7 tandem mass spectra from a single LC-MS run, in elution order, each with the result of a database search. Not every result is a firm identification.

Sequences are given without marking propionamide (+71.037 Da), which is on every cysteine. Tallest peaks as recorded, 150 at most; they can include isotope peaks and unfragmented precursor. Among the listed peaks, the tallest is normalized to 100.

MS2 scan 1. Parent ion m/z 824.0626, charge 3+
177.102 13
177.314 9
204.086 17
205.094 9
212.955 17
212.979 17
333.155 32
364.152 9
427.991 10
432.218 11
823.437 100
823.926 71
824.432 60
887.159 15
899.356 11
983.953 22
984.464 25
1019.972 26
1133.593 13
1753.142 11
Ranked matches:
1. GFQVAPDHHNDHKTFIYNNSK selected as M+1, probability 55%
Interpreted peaks: 177.10 is a2, 205.09 is b2, 333.16 is b3, 432.22 is b4, 983.95 is y16^2, 984.46 is y16^2+i

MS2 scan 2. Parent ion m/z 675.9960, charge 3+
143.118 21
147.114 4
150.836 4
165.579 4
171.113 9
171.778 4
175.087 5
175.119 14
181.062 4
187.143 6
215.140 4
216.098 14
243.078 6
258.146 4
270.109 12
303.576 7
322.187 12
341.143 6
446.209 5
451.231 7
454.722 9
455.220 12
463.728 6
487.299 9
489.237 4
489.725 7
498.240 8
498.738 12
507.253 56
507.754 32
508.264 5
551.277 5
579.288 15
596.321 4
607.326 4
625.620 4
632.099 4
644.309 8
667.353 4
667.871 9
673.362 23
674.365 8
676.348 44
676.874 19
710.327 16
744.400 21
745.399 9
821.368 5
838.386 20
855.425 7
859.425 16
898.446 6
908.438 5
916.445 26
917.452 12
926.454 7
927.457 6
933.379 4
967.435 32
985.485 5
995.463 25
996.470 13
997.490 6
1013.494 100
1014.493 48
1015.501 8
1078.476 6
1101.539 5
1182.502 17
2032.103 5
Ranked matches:
1. GW[Oxidation]LRDPNASPGDAGEQAIR, probability 70%
Interpreted peaks: 175.12 is y1, 270.11 is int PGD, 341.14 is int PGDA, 454.72 is b8-H2O^2, 455.22 is b8-NH3^2, 463.73 is b8^2, 487.30 is y4, 498.24 is b9-H2O^2, 498.74 is b9-NH3^2, 507.25 is b9^2, 507.75 is b9^2+i, 644.31 is b5, 673.36 is y6, 674.37 is y6+i, 744.40 is y7, 745.40 is y7+i, 838.39 is b7-NH3, 855.43 is b7, 859.43 is y8, 898.45 is y9-H2O, 908.44 is b8-H2O, 916.45 is y9, 917.45 is y9+i, 926.45 is b8, 927.46 is b8+i, 985.49 is a9, 995.46 is b9-H2O, 996.47 is b9-H2O+i, 1013.49 is b9, 1014.49 is b9+i, 1015.50 is b9+2i

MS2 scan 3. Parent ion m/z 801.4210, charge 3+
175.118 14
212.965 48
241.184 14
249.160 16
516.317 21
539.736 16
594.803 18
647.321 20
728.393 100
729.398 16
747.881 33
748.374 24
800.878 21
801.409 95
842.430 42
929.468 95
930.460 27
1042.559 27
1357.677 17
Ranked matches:
1. AAYNQVKTIAQGNLSNPDVQAAK selected as M+1, probability 90%
Cleavages seen: 6 of 22
Interpreted peaks: 516.32 is y5, 647.32 is b6, 728.39 is y7, 729.40 is y7+i, 842.43 is y8, 929.47 is y9, 1042.56 is y10

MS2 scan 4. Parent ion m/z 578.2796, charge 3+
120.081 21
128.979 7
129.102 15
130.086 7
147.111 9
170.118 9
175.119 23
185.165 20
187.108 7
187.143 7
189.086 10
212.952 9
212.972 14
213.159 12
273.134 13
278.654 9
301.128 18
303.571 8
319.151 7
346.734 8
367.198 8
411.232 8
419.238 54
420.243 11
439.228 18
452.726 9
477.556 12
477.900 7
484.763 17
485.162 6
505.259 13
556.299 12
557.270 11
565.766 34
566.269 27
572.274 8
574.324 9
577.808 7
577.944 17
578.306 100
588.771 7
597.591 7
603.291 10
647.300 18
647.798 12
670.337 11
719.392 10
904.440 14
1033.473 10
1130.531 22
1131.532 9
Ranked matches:
1. TSLHYPESFNHPFR selected as M+1, probability 99%
Cleavages seen: 10 of 13
Protein's organism: Bos taurus
Interpreted peaks: 120.08 is immonium F, 175.12 is y1, 189.09 is b2, 273.13 is int HY-CO, 278.65 is y4^2, 301.13 is int HY, 411.23 is a4, 419.24 is y3, 420.24 is y3+i, 439.23 is b4, 452.73 is y7^2, 477.56 is y11^3, 556.30 is y4, 557.27 is y9-NH3^2, 565.77 is y9^2, 566.27 is y9^2+i, 572.27 is p-NH3^3, 577.94 is p^3, 588.77 is b10^2, 647.30 is y10^2, 647.80 is y10^2+i, 670.34 is y5, 904.44 is y7, 1033.47 is y8, 1130.53 is y9, 1131.53 is y9+i

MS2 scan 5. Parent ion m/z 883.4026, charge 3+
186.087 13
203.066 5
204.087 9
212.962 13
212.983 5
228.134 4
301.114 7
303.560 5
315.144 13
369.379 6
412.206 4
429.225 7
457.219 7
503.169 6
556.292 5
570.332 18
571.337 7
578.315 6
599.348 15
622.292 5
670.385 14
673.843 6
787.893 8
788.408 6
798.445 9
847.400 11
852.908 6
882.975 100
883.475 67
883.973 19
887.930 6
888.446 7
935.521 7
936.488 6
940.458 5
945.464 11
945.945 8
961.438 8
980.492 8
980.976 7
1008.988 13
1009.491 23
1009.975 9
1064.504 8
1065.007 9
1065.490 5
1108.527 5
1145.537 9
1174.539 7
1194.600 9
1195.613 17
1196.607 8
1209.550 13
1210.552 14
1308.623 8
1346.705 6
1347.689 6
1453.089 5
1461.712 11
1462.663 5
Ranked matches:
1. ANDSDQGAN[Deamidated]AEIDYTFHQAPEVVR, probability 85%
Cleavages seen: 14 of 23
Protein's organism: Bos taurus
Interpreted peaks: 186.09 is b2, 301.11 is b3, 503.17 is b5, 599.35 is y5, 670.39 is y6, 673.84 is y11^2, 787.89 is y13^2, 798.45 is y7, 887.93 is y15^2, 935.52 is y8, 945.46 is y16^2, 980.98 is y17^2, 1009.49 is y18^2, 1064.50 is y19-H2O^2, 1065.01 is y19-H2O^2+i, 1174.54 is y21^2, 1346.71 is y11, 1461.71 is y12

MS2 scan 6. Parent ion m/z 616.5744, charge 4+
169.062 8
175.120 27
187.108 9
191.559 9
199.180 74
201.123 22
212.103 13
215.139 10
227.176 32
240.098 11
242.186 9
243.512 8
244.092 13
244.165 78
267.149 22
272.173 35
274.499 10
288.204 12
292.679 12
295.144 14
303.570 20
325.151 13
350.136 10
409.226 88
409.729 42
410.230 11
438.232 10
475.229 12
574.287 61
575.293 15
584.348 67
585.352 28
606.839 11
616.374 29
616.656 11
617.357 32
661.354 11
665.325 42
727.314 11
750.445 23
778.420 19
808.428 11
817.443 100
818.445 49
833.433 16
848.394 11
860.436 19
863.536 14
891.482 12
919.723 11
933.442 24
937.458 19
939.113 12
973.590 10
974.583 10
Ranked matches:
1. LKPNPSLIFSDVYQEM[Oxidation]PAQLR selected as M+1, probability 90%
Cleavages seen: 8 of 20
Protein's organism: Bos taurus
Interpreted peaks: 175.12 is y1, 242.19 is b2, 288.20 is y2, 292.68 is y5^2, 584.35 is y5, 585.35 is y5+i, 606.84 is b11^2, 750.45 is b7, 848.39 is y14-NH3^2, 860.44 is y7, 863.54 is b8

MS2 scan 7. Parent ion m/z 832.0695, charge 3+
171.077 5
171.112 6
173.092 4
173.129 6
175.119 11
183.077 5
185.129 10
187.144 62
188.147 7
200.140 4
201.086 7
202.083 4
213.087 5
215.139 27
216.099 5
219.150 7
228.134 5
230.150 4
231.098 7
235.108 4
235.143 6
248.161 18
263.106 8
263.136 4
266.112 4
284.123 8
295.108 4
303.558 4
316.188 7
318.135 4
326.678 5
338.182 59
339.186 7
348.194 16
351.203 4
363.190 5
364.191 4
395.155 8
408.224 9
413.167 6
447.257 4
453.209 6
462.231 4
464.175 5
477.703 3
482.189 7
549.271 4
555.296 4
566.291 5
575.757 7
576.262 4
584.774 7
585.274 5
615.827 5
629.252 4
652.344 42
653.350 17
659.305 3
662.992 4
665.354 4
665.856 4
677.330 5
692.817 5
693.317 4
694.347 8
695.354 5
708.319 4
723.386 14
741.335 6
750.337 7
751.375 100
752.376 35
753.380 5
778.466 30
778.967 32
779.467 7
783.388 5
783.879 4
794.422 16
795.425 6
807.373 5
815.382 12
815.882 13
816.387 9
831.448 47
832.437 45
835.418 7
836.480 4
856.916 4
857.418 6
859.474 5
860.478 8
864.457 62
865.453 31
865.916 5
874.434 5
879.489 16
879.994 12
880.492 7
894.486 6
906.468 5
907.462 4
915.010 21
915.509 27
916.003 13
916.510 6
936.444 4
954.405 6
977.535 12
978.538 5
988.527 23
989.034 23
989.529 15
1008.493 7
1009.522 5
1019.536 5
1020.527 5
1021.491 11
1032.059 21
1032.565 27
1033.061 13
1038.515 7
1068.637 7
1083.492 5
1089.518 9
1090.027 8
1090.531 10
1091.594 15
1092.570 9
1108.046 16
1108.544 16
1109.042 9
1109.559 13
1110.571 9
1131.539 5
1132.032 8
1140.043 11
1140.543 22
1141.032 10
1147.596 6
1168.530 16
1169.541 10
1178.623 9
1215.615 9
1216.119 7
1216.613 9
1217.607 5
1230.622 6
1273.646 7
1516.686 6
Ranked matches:
1. TLTSFERDAM[Oxidation]FSNLIGQLDYR selected as M+1, probability 90%
Cleavages seen: 15 of 20
Interpreted peaks: 171.11 is int IG, 175.12 is y1, 187.14 is a2, 188.15 is a2+i, 200.14 is int NL-CO, 202.08 is int SN, 215.14 is b2, 228.13 is int NL, 235.11 is int SF, 295.11 is int M[Oxidation]F, 316.19 is b3, 338.18 is y2, 339.19 is y2+i, 453.21 is y3, 462.23 is int FSNL, 549.27 is y4-NH3, 566.29 is y4, 575.76 is b10-H2O^2, 576.26 is b10-H2O^2+i, 584.77 is b10^2, 585.27 is b10^2+i, 677.33 is y5-NH3, 692.82 is b12-H2O^2, 693.32 is b12-H2O^2+i, 694.35 is y5, 695.35 is y5+i, 750.34 is b13-NH3^2, 751.38 is y6, 752.38 is y6+i, 753.38 is y6+2i, 815.38 is b14^2, 815.88 is b14^2+i, 816.39 is b14^2+2i, 835.42 is b7, 864.46 is y7, 865.45 is y7+i, 977.54 is y8, 978.54 is y8+i, 1021.49 is b9, 1089.52 is y18^2, 1090.03 is y18^2+i, 1090.53 is y18^2+2i, 1091.59 is y9, 1108.05 is y19-CH4SO^2, 1108.54 is y19-CH4SO^2+i, 1109.04 is y19-CH4SO^2+2i, 1131.54 is y19-NH3^2, 1132.03 is y19-NH3^2+i, 1140.04 is y19^2, 1140.54 is y19^2+i, 1168.53 is b10, 1169.54 is b10+i, 1178.62 is y10, 1516.69 is b13

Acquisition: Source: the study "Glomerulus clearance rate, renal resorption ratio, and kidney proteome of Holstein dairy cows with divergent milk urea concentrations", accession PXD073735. The sample analysed here came from Bos taurus. Enzyme: trypsin. Data were collected on Q Exactive HF.